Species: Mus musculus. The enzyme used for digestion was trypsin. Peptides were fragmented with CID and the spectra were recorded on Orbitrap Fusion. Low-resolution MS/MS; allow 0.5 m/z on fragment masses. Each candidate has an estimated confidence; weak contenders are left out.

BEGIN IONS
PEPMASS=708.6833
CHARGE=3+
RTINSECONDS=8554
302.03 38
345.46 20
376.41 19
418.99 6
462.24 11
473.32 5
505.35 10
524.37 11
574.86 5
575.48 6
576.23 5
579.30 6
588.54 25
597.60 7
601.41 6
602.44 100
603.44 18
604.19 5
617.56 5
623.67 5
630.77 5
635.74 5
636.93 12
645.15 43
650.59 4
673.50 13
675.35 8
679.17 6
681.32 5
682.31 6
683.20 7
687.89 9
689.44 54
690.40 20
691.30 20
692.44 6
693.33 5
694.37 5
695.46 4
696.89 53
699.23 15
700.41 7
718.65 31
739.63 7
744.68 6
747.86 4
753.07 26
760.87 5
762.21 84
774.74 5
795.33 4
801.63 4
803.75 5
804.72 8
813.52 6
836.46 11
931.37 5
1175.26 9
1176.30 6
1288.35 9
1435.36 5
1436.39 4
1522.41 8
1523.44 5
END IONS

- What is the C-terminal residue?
  Lysine, K.

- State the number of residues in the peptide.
  Peptide length = 16 residues.

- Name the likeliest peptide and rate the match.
  EQLQDM(+15.99)GLEDLFSPEK(+229.16)
Estimated confidence: secure, 99%
Competing matches: none in contention

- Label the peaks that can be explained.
  302.03 -> y3++; 345.46 -> y4++; 376.41 -> y1; 505.35 -> y2; 579.30 -> b10-H2O++; 588.54 -> b10++ or y8-H2O++; 597.60 -> y8++; 602.44 -> y3; 603.44 -> y3 iso1; 645.15 -> b11++; 673.50 -> y10-H2O++; 682.31 -> y10++; 689.44 -> y4; 690.40 -> y4 iso1; 718.65 -> b12++; 753.07 -> b13-H2O++; 762.21 -> b13++; 813.52 -> y12++; 836.46 -> y5; 931.37 -> b8